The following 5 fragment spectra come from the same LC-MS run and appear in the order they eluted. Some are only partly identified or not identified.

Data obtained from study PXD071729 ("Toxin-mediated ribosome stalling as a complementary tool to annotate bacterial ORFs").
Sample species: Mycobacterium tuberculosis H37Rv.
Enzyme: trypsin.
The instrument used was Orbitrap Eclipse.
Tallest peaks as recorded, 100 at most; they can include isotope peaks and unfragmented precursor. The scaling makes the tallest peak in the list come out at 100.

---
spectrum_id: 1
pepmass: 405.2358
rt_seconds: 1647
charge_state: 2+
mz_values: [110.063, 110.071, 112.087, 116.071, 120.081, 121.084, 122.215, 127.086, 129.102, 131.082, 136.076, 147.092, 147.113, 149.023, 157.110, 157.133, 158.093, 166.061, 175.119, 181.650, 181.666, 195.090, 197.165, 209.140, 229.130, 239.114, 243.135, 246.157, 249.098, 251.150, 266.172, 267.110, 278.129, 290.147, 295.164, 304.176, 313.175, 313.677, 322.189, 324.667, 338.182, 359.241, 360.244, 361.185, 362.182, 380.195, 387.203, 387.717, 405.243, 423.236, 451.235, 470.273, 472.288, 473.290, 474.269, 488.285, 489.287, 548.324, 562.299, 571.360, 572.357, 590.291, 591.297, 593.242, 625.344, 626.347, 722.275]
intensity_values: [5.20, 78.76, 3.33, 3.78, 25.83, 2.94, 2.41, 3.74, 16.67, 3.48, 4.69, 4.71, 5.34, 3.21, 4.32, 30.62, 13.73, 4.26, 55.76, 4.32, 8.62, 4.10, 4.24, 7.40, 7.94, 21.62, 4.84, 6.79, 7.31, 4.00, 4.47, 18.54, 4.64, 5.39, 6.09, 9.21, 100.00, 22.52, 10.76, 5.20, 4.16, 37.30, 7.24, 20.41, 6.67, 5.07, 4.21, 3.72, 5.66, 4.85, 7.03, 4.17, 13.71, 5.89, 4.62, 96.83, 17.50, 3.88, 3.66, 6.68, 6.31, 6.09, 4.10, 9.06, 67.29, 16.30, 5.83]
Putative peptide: AIHELAR
Probability correct: 80%
Other possibilities: something unlisted (prob. 20%)
Observed mass: 808.457 Da
Fragment annotation: 110.071 imm(H); 112.087 imm(R-17); 157.110 y(1)-18; 157.133 a(2); 158.093 y(1)-17; 175.119 y(1); 229.130 y(2)-17; 239.114 internal-HE-28; 243.135 internal-EL; 246.157 y(2); 249.098 internal-HE-18; 251.150 internal-IH; 267.110 internal-HE; 304.176 b(3)-18; 313.175 y(5)^2+; 313.677 y(5)^2+ M+1; 322.189 b(3); 359.241 y(3); 360.244 y(3) M+1; 362.182 internal-IHE-18; 380.195 internal-IHE; 423.236 a(4); 451.235 b(4); 470.273 y(4)-18; 488.285 y(4); 489.287 y(4) M+1; 625.344 y(5); 626.347 y(5) M+1

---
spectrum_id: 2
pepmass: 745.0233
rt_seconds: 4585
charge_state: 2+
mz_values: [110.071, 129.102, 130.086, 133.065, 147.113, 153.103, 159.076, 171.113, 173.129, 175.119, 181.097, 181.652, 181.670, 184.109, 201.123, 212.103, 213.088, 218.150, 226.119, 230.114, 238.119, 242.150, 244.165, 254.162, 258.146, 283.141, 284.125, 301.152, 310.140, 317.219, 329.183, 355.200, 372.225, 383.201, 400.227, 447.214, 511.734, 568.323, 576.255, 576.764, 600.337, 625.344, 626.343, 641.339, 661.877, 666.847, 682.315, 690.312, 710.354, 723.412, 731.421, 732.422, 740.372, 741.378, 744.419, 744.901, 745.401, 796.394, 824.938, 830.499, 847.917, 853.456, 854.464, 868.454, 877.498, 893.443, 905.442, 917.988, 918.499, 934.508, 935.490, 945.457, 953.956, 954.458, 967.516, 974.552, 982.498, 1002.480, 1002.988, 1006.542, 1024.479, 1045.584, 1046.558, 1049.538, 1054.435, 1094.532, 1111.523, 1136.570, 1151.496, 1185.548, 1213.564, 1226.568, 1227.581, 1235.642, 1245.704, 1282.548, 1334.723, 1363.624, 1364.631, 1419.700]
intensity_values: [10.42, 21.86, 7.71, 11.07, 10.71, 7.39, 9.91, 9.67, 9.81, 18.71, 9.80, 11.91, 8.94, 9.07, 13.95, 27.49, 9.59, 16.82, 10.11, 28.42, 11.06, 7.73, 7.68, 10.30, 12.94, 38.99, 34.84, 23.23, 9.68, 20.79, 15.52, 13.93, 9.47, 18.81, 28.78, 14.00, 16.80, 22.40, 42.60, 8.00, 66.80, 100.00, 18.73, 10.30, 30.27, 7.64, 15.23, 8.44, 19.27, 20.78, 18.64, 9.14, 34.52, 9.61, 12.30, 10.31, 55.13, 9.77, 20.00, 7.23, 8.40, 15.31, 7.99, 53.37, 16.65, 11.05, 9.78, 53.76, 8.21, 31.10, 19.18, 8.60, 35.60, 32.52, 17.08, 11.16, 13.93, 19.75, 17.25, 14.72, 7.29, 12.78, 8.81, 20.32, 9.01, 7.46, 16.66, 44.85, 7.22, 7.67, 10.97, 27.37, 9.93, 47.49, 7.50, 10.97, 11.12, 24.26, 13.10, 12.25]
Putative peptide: no peptide assigned
Observed mass: 1488.032 Da

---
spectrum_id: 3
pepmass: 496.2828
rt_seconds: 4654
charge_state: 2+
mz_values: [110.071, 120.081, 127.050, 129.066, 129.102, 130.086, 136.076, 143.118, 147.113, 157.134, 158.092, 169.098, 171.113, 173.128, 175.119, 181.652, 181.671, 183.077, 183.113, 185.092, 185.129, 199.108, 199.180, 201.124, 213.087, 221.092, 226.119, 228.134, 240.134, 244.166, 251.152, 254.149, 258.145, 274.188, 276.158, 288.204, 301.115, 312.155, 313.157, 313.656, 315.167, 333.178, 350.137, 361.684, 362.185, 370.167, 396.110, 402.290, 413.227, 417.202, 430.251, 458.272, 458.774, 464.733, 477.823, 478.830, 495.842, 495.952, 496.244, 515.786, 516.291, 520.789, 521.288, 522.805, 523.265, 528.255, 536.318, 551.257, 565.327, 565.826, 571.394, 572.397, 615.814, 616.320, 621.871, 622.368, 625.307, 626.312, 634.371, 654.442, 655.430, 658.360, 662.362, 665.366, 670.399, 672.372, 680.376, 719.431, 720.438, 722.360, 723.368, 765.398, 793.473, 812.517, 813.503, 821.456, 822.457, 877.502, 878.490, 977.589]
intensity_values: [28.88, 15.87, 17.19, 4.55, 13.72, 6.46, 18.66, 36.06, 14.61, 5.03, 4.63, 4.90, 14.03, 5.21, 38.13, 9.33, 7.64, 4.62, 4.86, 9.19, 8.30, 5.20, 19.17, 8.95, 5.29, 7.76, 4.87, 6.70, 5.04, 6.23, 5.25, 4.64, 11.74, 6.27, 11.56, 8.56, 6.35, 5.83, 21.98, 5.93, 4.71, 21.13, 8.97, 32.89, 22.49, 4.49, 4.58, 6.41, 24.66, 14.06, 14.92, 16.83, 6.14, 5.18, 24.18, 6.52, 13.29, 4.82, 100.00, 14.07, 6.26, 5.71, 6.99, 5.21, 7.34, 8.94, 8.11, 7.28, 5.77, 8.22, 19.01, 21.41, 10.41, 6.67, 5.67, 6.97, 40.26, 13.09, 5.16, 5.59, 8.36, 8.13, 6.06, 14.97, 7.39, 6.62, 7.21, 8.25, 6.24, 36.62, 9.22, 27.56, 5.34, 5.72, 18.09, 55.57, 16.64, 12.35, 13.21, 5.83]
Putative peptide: AVGVEFLTR
Probability correct: 40%
Other possibilities: AVGIDLFTR (prob. 10%); something unlisted (prob. 50%)
Another sequence also explains some of the peaks.
Observed mass: 990.551 Da
Fragment annotation (top candidate): 120.081 imm(F); 143.118 a(2); 158.092 y(1)-17; 171.113 b(2); 175.119 y(1); 228.134 b(3); 333.178 y(5)^2+; 536.318 y(4); 665.366 y(5); 821.456 y(7); 822.457 y(7) M+1

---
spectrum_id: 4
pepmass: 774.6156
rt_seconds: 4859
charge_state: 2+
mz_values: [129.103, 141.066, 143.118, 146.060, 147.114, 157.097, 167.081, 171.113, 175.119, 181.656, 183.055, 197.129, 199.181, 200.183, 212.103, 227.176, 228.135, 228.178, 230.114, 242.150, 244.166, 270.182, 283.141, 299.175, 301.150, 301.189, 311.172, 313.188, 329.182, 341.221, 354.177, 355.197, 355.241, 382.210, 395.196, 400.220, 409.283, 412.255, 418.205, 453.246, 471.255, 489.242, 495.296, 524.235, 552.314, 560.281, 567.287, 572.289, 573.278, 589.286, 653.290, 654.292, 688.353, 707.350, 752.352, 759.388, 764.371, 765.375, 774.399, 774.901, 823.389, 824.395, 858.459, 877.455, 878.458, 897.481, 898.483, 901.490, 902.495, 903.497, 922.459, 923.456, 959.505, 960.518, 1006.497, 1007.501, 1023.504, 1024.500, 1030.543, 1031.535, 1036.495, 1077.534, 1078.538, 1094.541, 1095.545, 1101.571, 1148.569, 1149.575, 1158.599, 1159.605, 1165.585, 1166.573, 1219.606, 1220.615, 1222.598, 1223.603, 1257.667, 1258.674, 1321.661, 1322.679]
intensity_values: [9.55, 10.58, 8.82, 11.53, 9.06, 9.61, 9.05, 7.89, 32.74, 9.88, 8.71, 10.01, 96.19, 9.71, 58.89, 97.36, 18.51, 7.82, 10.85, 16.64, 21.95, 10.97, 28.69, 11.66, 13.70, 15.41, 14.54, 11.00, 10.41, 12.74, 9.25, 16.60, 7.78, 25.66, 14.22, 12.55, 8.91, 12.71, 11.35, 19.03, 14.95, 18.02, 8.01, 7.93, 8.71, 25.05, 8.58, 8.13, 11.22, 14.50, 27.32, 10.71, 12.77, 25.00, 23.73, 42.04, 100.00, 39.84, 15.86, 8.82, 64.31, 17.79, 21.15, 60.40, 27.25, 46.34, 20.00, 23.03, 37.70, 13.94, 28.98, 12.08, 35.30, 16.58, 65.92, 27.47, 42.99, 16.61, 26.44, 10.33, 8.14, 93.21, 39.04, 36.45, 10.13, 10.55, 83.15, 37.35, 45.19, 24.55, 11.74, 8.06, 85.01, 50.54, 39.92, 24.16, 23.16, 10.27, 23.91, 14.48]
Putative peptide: unknown
Observed mass: 1547.217 Da
Several fragments fit a peptide of similar m/z: GTAVAAAELGFAAGADR [z=2] - 175.119 y(1); 230.114 b(3); 329.182 b(4); 400.220 b(5); 418.205 y(4); 471.255 b(6); 489.242 y(5); 560.281 y(6); 707.350 y(7); 764.371 y(8); 877.455 y(9); 1006.497 y(10); 1077.534 y(11); 1148.569 y(12); 1219.606 y(13)

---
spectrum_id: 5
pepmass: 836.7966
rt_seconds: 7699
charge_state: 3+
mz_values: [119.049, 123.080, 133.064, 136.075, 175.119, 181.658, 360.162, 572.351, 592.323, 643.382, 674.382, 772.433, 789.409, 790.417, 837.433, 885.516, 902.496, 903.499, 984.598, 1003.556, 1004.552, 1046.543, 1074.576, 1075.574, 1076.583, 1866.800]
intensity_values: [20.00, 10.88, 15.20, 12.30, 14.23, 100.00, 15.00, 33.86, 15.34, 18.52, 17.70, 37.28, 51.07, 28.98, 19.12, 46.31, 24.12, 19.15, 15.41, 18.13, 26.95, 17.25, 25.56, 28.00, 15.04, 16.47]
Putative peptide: unidentified
Observed mass: 2507.368 Da
Several fragments fit a peptide of similar m/z: VLHQNPAVADPMGAAFDYAAEVATIDVDALTR [z=4] - 175.119 y(1); 592.323 b(5); 674.382 y(6); 789.409 y(7); 902.496 y(8); 1074.576 y(10)